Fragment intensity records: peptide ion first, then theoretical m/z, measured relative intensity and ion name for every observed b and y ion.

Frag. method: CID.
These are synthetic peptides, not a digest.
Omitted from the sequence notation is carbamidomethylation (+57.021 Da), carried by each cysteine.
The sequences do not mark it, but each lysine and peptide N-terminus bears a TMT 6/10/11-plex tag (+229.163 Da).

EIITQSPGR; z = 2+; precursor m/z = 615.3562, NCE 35
175.119/33 y1
232.140/22 y2
272.646/22 y5++
323.169/11 y6++
329.193/250 y3
359.213/966 b1
379.711/22 y7++
416.225/217 y4
436.253/98 y8++
472.297/890 b2
544.284/554 y5
585.381/999 b3
645.331/554 y6
686.429/358 b4
758.416/858 y7
814.487/608 b5
871.500/988 y8
901.519/956 b6
998.572/43 b7
1055.593/239 b8

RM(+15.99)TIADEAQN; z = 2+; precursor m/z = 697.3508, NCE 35
461.199/111 y4
467.255/999 b6++
531.776/278 b7++
567.295/111 b8++
631.324/888 b9++
818.476/55 b5
933.503/333 b6
1133.582/111 b8

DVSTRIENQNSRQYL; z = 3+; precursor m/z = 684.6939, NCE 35
295.165/71 y2
345.197/250 b1
394.727/250 b5++
444.266/107 b2
451.269/71 b6++
515.790/606 b7++
531.298/107 b3
572.812/143 b8++
579.325/36 y4
632.345/321 b4
636.841/250 b9++
666.357/143 y5
693.862/285 b10++
737.378/214 b11++
761.392/36 y12++
780.400/178 y6
804.908/107 y13++
815.429/214 b12++
854.442/999 y14++
908.458/107 y7
1022.501/357 y8
1151.544/71 y9
1264.628/71 y10

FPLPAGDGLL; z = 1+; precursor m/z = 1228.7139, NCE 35
377.239/80 b1
474.256/40 y5
587.375/320 b3
642.346/290 y7
684.428/10 b4
755.430/130 y8
812.487/40 b6
852.483/360 y9
927.514/999 b7
984.535/90 b8
1097.619/360 b9

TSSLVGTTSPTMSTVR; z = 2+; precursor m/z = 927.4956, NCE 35
331.218/109 b1
418.250/91 b2
462.267/54 y4
505.282/381 b3
540.771/91 y10++
569.282/54 y11++
593.308/18 y5
618.366/509 b4
675.358/109 y13++
694.355/91 y6
717.434/563 b5
762.390/127 y15++
774.456/200 b6
791.408/254 y7
875.504/218 b7
878.440/545 y8
976.551/164 b8
979.488/291 y9
1063.583/182 b9
1080.535/200 y10
1137.557/999 y11
1236.625/400 y12
1261.684/127 b11
1349.709/127 y13
1392.724/91 b12
1436.741/73 y14
1523.773/164 y15
1580.804/54 b14
1679.872/91 b15